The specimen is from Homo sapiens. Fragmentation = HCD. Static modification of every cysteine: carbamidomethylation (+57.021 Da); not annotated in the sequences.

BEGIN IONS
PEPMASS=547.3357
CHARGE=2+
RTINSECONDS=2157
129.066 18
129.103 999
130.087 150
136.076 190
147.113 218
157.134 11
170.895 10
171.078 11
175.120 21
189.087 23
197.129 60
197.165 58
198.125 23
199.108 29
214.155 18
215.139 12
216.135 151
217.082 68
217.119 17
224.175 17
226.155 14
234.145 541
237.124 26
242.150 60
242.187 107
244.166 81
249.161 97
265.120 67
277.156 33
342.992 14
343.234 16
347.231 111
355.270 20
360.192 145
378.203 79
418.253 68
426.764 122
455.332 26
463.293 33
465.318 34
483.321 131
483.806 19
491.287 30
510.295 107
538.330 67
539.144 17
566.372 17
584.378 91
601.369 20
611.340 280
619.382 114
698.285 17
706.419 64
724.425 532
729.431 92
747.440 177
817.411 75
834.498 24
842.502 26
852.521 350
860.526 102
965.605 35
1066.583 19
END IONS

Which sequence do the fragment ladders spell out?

The 2+ precursor ion, m/z 547.3357, has neutral mass 1092.657 Da.

Beginning at water plus a proton (19.018), read the y ions from the C-terminus:
y1 147.113: +128.095 = K
y2 234.145: +87.032 = S
y3 347.231: +113.086 = L/I
y4 510.295: +163.064 = Y
y5 611.340: +101.045 = T
y6 724.425: +113.085 = L/I
y7 852.521: +128.096 = K
y8 965.605: +113.084 = L/I
Gap from the last y ion to MH+: 128.06 = a gap that may be Q, or A + G (this step gives no order)

Series: b; read from: N-terminus; start: a proton (1.007):
b 129.066: +128.059 = a gap that may be Q, or A + G (this step gives no order)
b 242.150: +113.084 = L/I
b 584.378: +342.228 = a gap that this step does not resolve
b 747.440: +163.062 = Y
b 860.526: +113.086 = L/I
Subtract the last b ion from the whole peptide (MH+, less water): 215.13 = a gap that may be K + S (this step gives no order)

So far the sequence reads [gap 128.059]LKLTYLSK, with masses in place of the unread parts. Read L as L or I.

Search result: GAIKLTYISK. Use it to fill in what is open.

128.059 = GA (calculated 128.059)
The whole peptide comes to 1092.654 Da, against 1092.657 measured.

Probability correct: 0.99
Assigned peaks:
m/z 129.10: y1-18
m/z 234.15: y2
m/z 724.43: y6
m/z 852.52: y7
m/z 611.34: y5
m/z 147.11: y1
m/z 136.08: immonium Y
m/z 747.44: b7
m/z 216.14: y2-18
m/z 130.09: y1-17
m/z 360.19: internal-LTY-18
m/z 426.76: y7^2
m/z 347.23: y3
m/z 510.30: y4
m/z 242.19: internal-IK
m/z 860.53: b8
m/z 249.16: internal-YI-28
m/z 729.43: b7-18
m/z 584.38: b6
m/z 378.20: internal-LTY
m/z 418.25: y7-17^2
m/z 265.12: internal-TY
m/z 538.33: parent-18^2
m/z 706.42: y6-18
m/z 242.15: b3
m/z 197.13: internal-LT-18
m/z 965.61: y8
m/z 465.32: b5-18
m/z 277.16: internal-YI
m/z 491.29: internal-LTYI
m/z 237.12: internal-TY-28
m/z 355.27: internal-IKL
m/z 214.16: a3
m/z 129.07: b2
m/z 217.12: y2-17
m/z 566.37: b6-18
m/z 343.23: internal-KLT
m/z 215.14: internal-LT